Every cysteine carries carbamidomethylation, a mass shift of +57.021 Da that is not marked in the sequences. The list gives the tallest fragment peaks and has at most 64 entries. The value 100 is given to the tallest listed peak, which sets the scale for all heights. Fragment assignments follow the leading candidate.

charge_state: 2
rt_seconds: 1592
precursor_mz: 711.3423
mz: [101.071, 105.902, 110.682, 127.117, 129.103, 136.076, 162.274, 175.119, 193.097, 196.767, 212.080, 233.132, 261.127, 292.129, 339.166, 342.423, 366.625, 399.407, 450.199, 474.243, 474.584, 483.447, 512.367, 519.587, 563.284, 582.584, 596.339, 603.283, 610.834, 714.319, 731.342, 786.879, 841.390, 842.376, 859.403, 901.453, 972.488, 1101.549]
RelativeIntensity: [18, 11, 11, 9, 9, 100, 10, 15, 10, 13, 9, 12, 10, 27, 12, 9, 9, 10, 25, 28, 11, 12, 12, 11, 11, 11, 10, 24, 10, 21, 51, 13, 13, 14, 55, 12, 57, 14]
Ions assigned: 136.08 = Y immonium, 972.49 = y8, 859.40 = y7, 731.34 = y6, 474.24 = y4, 292.13 = internal YQ, 450.20 = b4, 603.28 = y5, 714.32 = y6-NH3, 101.07 = Q immonium, 175.12 = y1, 842.38 = y7-NH3, 841.39 = y7-H2O, 563.28 = b5
Potential peptides: {"TGYQLQQENGQR": "99%"}
PTMs: none | Monoisotopic mass: 1420.6695 Da | Backbone bonds with an ion: 6 of 11 | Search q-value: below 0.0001 | From protein: APOBEC1 complementation factor (a1cf, A0A8P4FYY2) | Residues: 28-39 | Species: Dicentrarchus labrax

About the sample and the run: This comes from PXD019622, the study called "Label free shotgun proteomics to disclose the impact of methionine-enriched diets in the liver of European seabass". Organism(s): Dicentrarchus labrax. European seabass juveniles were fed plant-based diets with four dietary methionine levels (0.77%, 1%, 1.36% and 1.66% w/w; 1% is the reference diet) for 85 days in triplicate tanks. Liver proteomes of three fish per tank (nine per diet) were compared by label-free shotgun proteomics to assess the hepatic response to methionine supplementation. Recorded for this sample: material: liver; time: 85 days of feeding. The protease here was trypsin. MS instrument: Q Exactive.